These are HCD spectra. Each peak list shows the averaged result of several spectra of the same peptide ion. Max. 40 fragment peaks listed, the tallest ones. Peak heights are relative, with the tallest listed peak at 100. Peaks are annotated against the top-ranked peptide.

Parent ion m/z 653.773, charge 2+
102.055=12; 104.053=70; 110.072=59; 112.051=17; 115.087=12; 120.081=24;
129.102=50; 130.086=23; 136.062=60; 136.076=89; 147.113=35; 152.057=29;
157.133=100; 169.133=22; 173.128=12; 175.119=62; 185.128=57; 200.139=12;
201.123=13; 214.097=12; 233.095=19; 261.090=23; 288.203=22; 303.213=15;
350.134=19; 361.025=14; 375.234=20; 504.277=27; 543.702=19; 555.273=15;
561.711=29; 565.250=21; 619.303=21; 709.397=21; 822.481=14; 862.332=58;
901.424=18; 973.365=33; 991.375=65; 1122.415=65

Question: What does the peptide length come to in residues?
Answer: Its length is 10 residues.

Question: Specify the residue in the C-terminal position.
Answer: That is arginine (R).

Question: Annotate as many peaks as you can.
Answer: 175.12 -> y1, 288.20 -> y2, 375.23 -> y3, 504.28 -> y4, 619.30 -> y5, 862.33 -> y6, 991.38 -> y7, 1122.42 -> y8, 561.71 -> y8²⁺, 185.13 -> b2, 973.37 -> y7-H2O, 157.13 -> a2, 173.13 -> int SL-CO, 201.12 -> int SL, 233.10 -> int ME-CO, 261.09 -> int ME, 102.06 -> imm E, 104.05 -> imm M, 136.08 -> imm Y

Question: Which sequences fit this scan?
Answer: ALMEY[Phospho]DESLR [99%]

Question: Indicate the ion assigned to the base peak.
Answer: The signal at m/z 157.133 corresponds to a2, namely the first 2 residues (AL), charge 1+, minus CO.

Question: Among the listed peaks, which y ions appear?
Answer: y1, y2, y3, y4, y5, y6, y7 and y8.